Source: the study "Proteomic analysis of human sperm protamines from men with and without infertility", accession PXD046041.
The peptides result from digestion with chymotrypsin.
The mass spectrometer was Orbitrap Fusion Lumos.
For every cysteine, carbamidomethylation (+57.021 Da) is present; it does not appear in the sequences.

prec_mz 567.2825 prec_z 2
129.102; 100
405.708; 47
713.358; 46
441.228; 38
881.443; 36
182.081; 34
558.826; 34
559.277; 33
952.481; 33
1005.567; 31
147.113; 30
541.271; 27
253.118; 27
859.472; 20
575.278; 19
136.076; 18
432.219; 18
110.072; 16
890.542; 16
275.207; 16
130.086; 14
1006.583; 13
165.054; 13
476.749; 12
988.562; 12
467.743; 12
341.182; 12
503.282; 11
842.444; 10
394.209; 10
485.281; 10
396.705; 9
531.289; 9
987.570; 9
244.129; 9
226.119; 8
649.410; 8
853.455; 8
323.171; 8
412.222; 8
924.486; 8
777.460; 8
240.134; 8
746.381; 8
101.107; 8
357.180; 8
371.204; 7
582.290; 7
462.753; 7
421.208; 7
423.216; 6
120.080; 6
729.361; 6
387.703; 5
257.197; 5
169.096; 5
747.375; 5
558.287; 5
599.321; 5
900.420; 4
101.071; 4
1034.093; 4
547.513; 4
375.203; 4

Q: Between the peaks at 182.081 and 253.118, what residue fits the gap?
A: With a residue mass of 71.037, alanine (A) matches the gap of 71.037.

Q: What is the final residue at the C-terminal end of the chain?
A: Tyrosine (Y).

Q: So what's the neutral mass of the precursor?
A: In daltons, 1132.550, from (m/z − 1.00728) × 2.

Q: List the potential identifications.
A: {"RVDSTPGPAAY": "99%"}

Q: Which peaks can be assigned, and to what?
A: 136.08 immonium Y, 169.10 PA internal, 182.08 y1, 226.12 GPA internal, 240.13 PAA internal, 253.12 y2, 323.17 PGPA internal, 357.18 b7++, 371.20 b3, 394.21 PGPAA internal, 396.71 b8-H2O++, 405.71 b8++, 421.21 y4, 432.22 b9-H2O++, 441.23 b9++, 467.74 b10-H2O++, 476.75 b10++, 531.29 a5, 541.27 b5-H2O, 558.29 prec-H2O++, 559.28 b5, 575.28 y6, 713.36 b7, 853.46 a9, 881.44 b9, 924.49 a10, 952.48 b10

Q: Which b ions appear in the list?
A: b3, b5, b7, b8, b9 and b10.

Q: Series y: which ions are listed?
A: y1, y2, y4 and y6.